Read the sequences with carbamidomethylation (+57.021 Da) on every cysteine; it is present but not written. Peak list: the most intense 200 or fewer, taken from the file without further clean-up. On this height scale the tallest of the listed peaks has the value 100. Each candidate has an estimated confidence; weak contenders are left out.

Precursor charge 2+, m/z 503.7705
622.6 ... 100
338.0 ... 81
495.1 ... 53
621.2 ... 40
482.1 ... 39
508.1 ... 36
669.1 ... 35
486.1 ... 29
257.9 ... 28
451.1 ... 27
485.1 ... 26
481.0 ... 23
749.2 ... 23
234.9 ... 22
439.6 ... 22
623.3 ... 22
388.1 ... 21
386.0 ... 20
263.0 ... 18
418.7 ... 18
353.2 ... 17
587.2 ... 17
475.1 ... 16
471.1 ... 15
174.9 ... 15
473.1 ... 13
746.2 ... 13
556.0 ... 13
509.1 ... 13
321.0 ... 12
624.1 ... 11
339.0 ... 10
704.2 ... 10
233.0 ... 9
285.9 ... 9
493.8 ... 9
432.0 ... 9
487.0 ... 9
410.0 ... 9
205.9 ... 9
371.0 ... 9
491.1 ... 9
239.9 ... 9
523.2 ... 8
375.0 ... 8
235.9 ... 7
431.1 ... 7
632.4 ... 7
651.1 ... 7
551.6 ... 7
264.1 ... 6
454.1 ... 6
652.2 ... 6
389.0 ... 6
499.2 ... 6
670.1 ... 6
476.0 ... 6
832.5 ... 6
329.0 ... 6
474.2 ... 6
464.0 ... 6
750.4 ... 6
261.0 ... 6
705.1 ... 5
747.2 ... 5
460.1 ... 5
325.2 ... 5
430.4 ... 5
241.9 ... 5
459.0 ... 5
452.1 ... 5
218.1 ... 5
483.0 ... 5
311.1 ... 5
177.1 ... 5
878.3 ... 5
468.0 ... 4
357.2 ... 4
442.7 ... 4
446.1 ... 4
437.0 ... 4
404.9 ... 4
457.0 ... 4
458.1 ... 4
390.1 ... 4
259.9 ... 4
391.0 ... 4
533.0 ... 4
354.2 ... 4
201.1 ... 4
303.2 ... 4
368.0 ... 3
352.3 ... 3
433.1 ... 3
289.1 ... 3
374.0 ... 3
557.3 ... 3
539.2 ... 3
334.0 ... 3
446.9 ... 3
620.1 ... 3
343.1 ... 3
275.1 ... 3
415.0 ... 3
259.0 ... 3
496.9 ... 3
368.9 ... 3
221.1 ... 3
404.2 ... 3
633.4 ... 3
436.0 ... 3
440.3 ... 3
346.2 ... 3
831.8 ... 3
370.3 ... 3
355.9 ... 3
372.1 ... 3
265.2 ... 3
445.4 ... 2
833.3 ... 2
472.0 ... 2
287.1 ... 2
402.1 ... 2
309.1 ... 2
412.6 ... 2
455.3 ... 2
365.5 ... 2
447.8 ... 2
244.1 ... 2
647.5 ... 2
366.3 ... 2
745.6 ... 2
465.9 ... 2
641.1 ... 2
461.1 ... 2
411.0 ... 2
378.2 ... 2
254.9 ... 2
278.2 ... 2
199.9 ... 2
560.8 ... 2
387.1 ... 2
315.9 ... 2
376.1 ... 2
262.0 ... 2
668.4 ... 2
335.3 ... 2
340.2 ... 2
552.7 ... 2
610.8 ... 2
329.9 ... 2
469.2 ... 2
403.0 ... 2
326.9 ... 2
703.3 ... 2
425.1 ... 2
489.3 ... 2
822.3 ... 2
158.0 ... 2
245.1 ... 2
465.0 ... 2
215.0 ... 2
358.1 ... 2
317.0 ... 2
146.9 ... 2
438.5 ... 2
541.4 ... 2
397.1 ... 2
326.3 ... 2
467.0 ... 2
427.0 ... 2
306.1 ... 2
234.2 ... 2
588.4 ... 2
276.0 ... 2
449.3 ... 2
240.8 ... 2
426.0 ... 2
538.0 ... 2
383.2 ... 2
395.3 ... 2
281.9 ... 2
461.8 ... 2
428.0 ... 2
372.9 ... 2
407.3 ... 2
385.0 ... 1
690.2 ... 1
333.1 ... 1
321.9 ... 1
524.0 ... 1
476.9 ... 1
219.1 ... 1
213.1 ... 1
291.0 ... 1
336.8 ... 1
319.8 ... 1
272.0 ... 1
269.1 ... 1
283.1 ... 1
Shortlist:
* GAEQLGIYR 99%
Molecular formula: C44H71N13O14 | Calculated mass: 1005.5243 Da | Bond coverage: 8 of 8 | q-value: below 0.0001 | Protein's organism: Escherichia coli | Precursor neutral mass: 1005.526 Da
Peak identities:
- 174.9: y1
- 239.9: b3-H2O
- 257.9: b3
- 321.0: y2-NH3
- 338.0: y2
- 386.0: b4
- 387.1: b4 M+1
- 439.6: y7++
- 451.1: y3
- 452.1: y3 M+1
- 471.1: a5
- 475.1: y8++
- 481.0: b5-H2O
- 482.1: b5-NH3
- 483.0: b5-NH3 M+1
- 491.1: y4-NH3
- 495.1: precursor-H2O++
- 508.1: y4
- 509.1: y4 M+1
- 556.0: b6
- 621.2: y5
- 651.1: b7-H2O
- 669.1: b7
- 670.1: b7 M+1
- 749.2: y6
- 878.3: y7

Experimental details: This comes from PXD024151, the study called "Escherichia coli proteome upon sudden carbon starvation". Derived from Escherichia coli. Sample conditions: material: cells. Enzymatic digestion was performed using trypsin. Fragment spectra were generated by CID and measured on LTQ Orbitrap Elite. Fragment tolerance: 0.5 m/z.